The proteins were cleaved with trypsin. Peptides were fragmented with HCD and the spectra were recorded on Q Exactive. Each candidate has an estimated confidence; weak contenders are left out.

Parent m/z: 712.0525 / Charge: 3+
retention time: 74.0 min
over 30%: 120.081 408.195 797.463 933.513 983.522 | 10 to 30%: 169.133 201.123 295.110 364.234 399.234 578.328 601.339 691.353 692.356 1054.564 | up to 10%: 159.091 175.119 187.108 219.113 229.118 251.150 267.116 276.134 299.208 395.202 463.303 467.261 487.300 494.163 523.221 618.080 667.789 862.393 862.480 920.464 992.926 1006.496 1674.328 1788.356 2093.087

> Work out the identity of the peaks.
y1 +R (175.119), y5 (487.300), y6 +N (601.339), y8 +PV (797.463), y8++ (399.234), y10 +GE (983.522), y11 +A (1054.564), b2 +LH (251.150), b3 +L (364.234), b4 +V (463.303), b5 +D (578.328), b8 +LNG (862.480), b9 +A (933.513), b9++ (467.261), internal DL-CO (201.123), internal AF (219.113), internal DL (229.118), internal GAF (276.134), imm. F (120.081)

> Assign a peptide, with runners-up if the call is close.
LHLVDLNGAFAGEPVNGAAIR (99%)

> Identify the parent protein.
1-(5-phosphoribosyl)-5-[(5-phosphoribosylamino)methylideneamino] imidazole-4-carboxamide isomerase (hisA, A0A2K8U5P3), residues 47 to 67.